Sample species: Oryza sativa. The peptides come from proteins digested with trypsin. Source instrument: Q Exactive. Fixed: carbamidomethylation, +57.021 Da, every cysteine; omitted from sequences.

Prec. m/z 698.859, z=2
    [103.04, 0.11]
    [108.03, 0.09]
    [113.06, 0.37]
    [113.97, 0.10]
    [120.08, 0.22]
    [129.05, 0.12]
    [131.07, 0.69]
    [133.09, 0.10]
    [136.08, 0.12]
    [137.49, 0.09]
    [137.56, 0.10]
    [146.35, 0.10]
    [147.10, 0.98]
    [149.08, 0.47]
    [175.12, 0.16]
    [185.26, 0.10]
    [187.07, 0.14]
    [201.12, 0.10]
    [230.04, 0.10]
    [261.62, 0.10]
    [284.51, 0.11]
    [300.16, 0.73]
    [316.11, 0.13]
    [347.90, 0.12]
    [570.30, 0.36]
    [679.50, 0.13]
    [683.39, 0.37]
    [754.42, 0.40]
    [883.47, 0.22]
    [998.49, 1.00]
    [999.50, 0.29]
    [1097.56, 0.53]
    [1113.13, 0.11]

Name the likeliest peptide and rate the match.
ADIVDEAITFFR (almost certain, 99%)

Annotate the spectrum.
y8 at 998.49 | b3 at 300.16 | y9 at 1097.56 | y6 at 754.42 | y5 at 683.39 | y4 at 570.30 | immonium F at 120.08 | y7 at 883.47 | y1 at 175.12 | b2 at 187.07 | DEA internal at 316.11

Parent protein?
Actin-related protein 2/3 complex subunit 3 (OsJ_06009, B9F4G7), residues 50 to 61 (shared; other genes: 3).

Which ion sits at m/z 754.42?
Ion y6 is the peak at m/z 754.42: the last 6 residues (AITFFR), charge 1+.

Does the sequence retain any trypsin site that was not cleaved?
Count: 0.